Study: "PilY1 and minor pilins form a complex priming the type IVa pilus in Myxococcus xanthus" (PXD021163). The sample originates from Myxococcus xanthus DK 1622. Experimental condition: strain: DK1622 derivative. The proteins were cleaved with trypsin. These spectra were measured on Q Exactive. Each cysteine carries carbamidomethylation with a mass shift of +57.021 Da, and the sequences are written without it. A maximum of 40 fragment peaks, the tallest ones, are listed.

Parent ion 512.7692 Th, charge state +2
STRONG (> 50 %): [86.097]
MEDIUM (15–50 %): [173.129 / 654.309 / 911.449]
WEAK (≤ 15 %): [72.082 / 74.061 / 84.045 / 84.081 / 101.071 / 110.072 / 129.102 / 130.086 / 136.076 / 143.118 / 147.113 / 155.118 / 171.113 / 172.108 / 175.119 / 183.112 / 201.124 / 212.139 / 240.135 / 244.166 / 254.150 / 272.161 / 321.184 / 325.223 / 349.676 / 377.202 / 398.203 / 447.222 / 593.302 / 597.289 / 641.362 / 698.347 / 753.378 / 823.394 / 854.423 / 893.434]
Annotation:
147.113  y1 +K
377.202  y3 +TE
597.289  y5 +GY
654.309  y6 +G
753.378  y7 +V
854.423  y8 +T
911.449  y9 +G
171.113  b2 +IG
272.161  b3 +T
129.102  y1-H2O
130.086  y1-NH3
893.434  y9-H2O
447.222  y9-H2O 2+
254.150  b3-H2O
143.118  a2
244.166  a3
173.129  internal-TV-CO
183.112  internal-TV-H2O
201.124  internal-TV
72.082  Imm-V
74.061  Imm-T
84.045  Imm-E-H2O
84.081  Imm-K-NH3
86.097  Imm-L/I
136.076  Imm-Y
Match: IGTVGGYTEK
Confidence in the match: confident
Runners-up: n/a
Chemical formula: C45H73N11O16
Theoretical neutral mass: 1023.5237 Da
Precursor error: +0.2 ppm
Intensity explained: 79%
Backbone bonds with an ion: 7 of 9
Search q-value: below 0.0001
Protein match: Chaperone protein DnaK (MXAN_2747, Q1D8Q9)
Residues: 399-408
Measured neutral mass: 1023.524 Da
Order not fixed by the main ion series: G6-Y7, T8-E9